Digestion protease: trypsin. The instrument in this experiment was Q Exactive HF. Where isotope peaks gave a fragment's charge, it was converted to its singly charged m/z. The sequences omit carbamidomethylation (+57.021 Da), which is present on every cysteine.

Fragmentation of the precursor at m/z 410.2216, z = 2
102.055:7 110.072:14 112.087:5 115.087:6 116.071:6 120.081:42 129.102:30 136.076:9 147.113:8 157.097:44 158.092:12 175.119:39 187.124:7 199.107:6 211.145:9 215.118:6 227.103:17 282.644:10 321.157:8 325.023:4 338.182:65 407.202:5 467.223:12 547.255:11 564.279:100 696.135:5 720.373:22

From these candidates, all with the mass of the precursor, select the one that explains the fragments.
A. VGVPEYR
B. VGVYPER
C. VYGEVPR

VGVPEYR, labeled A. Matched fragment ions of the b and y series: 7 for A, 5 for B and 2 for C.

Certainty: 99%
Assignments:
175.119	y1
338.182	y2
467.223	y3
564.279	y4
282.644	y4++
720.373	y6
157.097	b2
158.092	y1-NH3
321.157	y2-NH3
547.255	y4-NH3
129.102	a2
199.107	PE-CO internal
227.103	PE internal
102.055	imm(E)
112.087	imm(R-NH3)
136.076	imm(Y)